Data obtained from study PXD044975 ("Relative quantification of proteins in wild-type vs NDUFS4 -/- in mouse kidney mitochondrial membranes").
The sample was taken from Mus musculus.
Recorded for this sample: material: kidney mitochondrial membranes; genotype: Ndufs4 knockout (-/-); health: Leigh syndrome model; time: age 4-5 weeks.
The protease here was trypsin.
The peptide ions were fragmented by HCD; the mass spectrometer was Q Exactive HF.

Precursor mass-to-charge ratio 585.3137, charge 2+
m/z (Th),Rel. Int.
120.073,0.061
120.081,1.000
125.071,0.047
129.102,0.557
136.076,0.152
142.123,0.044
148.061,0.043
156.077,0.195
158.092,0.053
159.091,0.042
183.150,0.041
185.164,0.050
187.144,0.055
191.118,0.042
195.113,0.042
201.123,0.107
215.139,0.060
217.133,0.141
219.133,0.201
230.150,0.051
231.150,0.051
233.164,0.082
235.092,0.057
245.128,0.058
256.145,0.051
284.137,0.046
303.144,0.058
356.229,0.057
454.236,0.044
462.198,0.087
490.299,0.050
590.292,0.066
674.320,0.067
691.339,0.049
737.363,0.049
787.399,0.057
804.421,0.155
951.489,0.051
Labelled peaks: imm. F 120.081, a_2 187.144, y_2-H2O 201.123, b_2 215.139, y_2 219.133, int(TK) 230.150, int(FENA) 462.198, b_4 490.299, b_7-NH3 787.399, b_7 804.421, b_8 951.489
Peptide call: ITKFENAFLS (75%); else none of these (25%)
Neutral mass: 1168.613 Da